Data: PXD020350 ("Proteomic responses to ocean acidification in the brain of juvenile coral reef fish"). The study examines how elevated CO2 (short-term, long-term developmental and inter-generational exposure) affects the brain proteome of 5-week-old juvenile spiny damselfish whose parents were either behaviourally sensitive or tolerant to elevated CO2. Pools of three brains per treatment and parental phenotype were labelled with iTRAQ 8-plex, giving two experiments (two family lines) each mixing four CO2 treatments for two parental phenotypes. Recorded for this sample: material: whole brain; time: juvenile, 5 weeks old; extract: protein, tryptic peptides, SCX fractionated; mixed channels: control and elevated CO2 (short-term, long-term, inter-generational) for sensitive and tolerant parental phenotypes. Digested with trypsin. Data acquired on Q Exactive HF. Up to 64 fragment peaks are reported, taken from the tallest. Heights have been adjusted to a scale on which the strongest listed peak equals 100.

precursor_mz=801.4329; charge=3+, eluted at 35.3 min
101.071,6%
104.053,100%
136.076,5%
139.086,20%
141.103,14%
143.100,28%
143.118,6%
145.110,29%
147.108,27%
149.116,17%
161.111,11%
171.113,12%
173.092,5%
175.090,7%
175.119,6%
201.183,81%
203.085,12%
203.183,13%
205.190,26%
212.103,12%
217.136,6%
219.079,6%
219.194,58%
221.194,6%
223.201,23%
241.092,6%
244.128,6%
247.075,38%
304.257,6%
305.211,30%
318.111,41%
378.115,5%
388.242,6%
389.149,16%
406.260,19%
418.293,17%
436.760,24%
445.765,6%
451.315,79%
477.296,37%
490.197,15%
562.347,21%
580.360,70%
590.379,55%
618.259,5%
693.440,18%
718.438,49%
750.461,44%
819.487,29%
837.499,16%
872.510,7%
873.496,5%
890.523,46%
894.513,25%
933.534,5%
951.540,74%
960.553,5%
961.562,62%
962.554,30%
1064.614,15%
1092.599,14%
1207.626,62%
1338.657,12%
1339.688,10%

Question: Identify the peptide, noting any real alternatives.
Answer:
* [iTRAQ8plex]-TAIQTAAMDMLGGSGIEK[iTRAQ8plex] (0.99)

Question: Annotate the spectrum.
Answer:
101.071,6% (Q immonium)
104.053,100% (M immonium)
136.076,5% (?)
139.086,20% (?)
141.103,14% (?)
143.100,28% (?)
143.118,6% (internal LG-CO)
145.110,29% (?)
147.108,27% (?)
149.116,17% (?)
161.111,11% (?)
171.113,12% (internal LG)
173.092,5% (internal TA)
175.090,7% (internal AM-CO)
175.119,6% (?)
201.183,81% (?)
203.085,12% (internal AM)
203.183,13% (?)
205.190,26% (?)
212.103,12% (?)
217.136,6% (?)
219.079,6% (internal MD-CO)
219.194,58% (?)
221.194,6% (?)
223.201,23% (?)
241.092,6% (?)
244.128,6% (internal TAA)
247.075,38% (internal MD)
304.257,6% (?)
305.211,30% (intact tag)
318.111,41% (internal AMD)
378.115,5% (internal MDM)
388.242,6% (?)
389.149,16% (internal AAMD)
406.260,19% (b1)
418.293,17% (?)
436.760,24% (?)
445.765,6% (?)
451.315,79% (y1)
477.296,37% (b2)
490.197,15% (?)
562.347,21% (y2-H2O)
580.360,70% (y2)
590.379,55% (b3)
618.259,5% (?)
693.440,18% (y3)
718.438,49% (b4)
750.461,44% (y4)
819.487,29% (b5)
837.499,16% (y5)
872.510,7% (b6-H2O)
873.496,5% (b6-NH3)
890.523,46% (b6)
894.513,25% (y6)
933.534,5% (y7-H2O)
951.540,74% (y7)
960.553,5% (?)
961.562,62% (b7)
962.554,30% (?)
1064.614,15% (y8)
1092.599,14% (b8)
1207.626,62% (b9)
1338.657,12% (b10)
1339.688,10% (?)

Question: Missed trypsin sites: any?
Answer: None.

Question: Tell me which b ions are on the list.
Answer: b1, b2, b3, b4, b5, b6, b7, b8, b9 and b10.